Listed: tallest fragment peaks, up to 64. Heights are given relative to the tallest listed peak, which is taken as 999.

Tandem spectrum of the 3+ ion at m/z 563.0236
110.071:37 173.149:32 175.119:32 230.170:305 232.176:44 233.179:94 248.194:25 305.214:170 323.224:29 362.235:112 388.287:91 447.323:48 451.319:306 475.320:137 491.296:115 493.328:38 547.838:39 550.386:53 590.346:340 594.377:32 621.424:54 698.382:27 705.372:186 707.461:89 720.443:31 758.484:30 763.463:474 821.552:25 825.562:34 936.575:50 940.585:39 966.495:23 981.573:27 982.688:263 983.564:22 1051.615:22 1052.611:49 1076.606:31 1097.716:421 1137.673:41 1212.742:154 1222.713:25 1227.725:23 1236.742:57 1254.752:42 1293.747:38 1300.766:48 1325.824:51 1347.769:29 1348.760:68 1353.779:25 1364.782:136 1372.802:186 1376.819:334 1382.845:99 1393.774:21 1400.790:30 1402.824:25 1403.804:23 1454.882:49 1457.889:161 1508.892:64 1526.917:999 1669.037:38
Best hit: (tmtpro)-GLN(deam)DK(tmtpro)VK(tmtpro) - firm
PTMs: a TMTpro tag on the N-terminus, deamidation on N3, a TMTpro tag on K5 and a TMTpro tag on K7
Molecular formula: C57[13C]21H134N12[15N]6O21
Intensity explained: 35%
Backbone bonds with an ion: 6 of 6
Source protein: Trifunctional enzyme subunit alpha, mitochondrial (Hadha, Q8BMS1)
Observed mass: 1686.049 Da
Marked peaks:
ion	m/z
tag ion	305.214
b1	362.235
a2	447.323
y1	451.319
b2	475.320
y2	550.386
b3	590.346
b4	705.372
y3	982.688
y4	1097.716
b5	1137.673
y5	1212.742
b6	1236.742
y6	1325.824

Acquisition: Taxon: Mus musculus. Sample details: strain: C57BL/6J; genotype: wild type; mixed in run: ages 6, 15, 24 and 30 months. The protease here was trypsin. The data come from Orbitrap Fusion Lumos.